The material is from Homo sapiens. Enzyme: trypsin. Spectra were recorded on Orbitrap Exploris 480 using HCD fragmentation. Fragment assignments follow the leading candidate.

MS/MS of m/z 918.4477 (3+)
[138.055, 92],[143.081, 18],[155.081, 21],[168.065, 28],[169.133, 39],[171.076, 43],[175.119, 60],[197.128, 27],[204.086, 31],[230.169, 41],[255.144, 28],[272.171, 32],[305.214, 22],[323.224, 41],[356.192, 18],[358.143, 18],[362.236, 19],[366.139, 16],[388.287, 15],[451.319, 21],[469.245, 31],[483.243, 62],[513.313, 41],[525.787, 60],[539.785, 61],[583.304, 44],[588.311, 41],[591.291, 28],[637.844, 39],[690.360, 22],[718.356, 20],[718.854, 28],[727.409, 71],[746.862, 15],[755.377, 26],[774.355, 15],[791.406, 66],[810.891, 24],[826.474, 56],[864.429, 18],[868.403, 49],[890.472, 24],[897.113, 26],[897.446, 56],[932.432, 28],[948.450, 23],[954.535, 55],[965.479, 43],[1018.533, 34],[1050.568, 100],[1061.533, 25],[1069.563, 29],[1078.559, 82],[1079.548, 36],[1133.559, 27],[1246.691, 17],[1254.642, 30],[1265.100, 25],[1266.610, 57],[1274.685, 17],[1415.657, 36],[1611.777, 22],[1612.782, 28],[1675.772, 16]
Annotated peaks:
  175.12 y1
  272.17 y2
  591.29 y5
  690.36 y6
  791.41 y7
  890.47 y8
  1018.53 y9
  1133.56 y10
  1675.77 y15
  965.48 b5
  483.24 b5²⁺
  1078.56 b6
  539.79 b6²⁺
  588.31 b7²⁺
  1274.69 b8
  637.84 b8²⁺
  810.89 b11²⁺
  868.40 b12²⁺
  932.43 b13²⁺
  255.14 y2-NH3
  356.19 y3-NH3
  727.41 y7-CH4SO
  826.47 y8-CH4SO
  954.54 y9-CH4SO
  1069.56 y10-CH4SO
  1415.66 y13-CH4SO
  1611.78 y15-CH4SO
  948.45 b5-NH3
  1061.53 b6-NH3
  1050.57 a6
  1246.69 a8
  897.11 parent-CH4SO³⁺
  305.21 cleaved tag
  897.45 parent-CH4SO³⁺ M+1
  1612.78 y15-CH4SO M+1
Rank 1: (+304.21)-RQEC(+57.02)SIPVC(+57.02)GQ(+0.98)DQVTVAM(+15.99)TPR (0.80)
Precursor neutral mass: 2752.321 Da